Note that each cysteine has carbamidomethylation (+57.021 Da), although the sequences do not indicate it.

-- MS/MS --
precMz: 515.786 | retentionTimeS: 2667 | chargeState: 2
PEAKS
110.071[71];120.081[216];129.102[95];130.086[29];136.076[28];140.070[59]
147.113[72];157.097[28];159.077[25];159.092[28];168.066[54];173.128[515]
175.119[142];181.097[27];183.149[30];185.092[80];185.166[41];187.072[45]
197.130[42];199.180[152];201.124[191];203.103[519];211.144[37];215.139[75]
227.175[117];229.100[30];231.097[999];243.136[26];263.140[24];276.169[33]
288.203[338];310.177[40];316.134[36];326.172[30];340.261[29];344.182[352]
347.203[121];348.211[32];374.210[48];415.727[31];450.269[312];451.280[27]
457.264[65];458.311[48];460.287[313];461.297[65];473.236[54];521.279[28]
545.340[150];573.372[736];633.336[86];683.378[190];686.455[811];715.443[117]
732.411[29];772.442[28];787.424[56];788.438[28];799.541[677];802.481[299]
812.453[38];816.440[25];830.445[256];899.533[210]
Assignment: MPSGISGLLR (confidence 90%)
Chemical formula: C44H79N13O13S
Share of listed intensity explained: 18%
Neutral mass: 1029.557 Da
Annotated peaks:
288.203 → y2
450.269 → y9²⁺
802.481 → y8
899.533 → y9
545.340 → y5
175.119 → y1
715.443 → y7
458.311 → y4
316.134 → b3
229.100 → b2
Looks chimeric with: TEIIILATR, 2+, precursor 515.32. Ions: b2 231.097, y2 276.169, b3 344.182, y3 347.203, b4 457.264, y4 460.287, y5 573.372, y6 686.455, y7 799.541

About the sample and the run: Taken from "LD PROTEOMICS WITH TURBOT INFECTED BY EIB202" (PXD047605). organism=Scophthalmus maximus. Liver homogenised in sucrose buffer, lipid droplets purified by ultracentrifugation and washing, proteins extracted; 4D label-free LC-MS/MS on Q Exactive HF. Conditions of this sample: material: liver lipid droplets; time: 48 hours post-injection; treatment: PBS injection (control). The protease used was trypsin. Acquisition details: instrument Q Exactive HF, fragmentation HCD.